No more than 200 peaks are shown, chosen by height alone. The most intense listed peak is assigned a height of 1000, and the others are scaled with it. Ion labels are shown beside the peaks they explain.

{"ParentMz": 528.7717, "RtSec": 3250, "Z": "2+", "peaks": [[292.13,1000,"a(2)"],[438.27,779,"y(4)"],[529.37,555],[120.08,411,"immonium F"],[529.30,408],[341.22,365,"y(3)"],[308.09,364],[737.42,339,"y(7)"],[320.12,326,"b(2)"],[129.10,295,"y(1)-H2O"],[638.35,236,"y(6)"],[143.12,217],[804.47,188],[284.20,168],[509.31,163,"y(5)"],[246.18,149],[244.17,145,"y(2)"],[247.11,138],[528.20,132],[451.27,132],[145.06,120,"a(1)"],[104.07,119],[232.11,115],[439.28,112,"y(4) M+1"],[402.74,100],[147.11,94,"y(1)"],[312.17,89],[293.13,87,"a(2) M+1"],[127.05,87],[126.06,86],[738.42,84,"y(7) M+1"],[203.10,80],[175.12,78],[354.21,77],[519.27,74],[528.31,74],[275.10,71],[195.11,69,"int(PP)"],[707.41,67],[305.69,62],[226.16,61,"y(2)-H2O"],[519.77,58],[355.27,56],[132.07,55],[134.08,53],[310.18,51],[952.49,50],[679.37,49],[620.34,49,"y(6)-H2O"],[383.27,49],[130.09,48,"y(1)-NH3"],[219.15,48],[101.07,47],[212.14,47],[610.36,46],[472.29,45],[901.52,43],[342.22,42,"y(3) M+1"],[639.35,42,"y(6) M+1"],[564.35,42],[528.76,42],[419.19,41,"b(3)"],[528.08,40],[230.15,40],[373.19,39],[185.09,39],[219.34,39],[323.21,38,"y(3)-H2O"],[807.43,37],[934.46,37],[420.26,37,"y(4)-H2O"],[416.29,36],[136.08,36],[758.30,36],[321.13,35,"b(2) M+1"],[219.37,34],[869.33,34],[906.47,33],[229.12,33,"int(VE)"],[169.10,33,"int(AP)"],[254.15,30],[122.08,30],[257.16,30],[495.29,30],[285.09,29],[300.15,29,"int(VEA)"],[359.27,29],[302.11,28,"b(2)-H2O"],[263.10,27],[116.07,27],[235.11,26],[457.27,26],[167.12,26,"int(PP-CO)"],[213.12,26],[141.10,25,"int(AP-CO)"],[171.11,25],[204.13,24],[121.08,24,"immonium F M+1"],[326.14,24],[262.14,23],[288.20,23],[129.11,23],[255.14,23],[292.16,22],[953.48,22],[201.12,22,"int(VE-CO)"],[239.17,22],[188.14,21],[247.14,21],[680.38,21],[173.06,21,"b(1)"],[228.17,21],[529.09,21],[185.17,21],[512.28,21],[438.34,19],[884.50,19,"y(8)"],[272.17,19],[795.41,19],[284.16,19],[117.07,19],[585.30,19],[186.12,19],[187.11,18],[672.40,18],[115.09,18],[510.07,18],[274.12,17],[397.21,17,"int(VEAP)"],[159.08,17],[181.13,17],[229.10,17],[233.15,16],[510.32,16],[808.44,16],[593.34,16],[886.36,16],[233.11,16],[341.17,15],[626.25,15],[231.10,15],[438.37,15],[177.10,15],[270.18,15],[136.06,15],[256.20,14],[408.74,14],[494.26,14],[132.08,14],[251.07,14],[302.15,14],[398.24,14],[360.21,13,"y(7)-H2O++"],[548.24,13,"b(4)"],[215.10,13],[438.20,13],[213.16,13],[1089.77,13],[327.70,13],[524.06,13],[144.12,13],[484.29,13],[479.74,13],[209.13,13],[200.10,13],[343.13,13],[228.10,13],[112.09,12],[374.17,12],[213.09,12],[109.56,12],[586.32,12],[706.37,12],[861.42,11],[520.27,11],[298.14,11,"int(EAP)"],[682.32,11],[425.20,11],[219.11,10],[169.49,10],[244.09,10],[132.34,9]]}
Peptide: [Carbamidomethyl]-DFVEAPPPK
How sure: moderate
Close rivals: D[Carbamidomethyl]FVEAPPPK (very low)
Protein match: La-related protein 1 (LARP1, Q6PKG0) | Location: 115-123 | Organism: Homo sapiens

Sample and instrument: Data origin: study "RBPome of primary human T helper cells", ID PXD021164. Species: Homo sapiens. Sample conditions: material: CD4+ T helper cells (TH0 culture); treatment: UV crosslinking; extract: oligo-dT RNA interactome capture eluate, RNase treated. Peptides were produced with trypsin as the protease. Instrument: Q Exactive HF (fragmentation by HCD).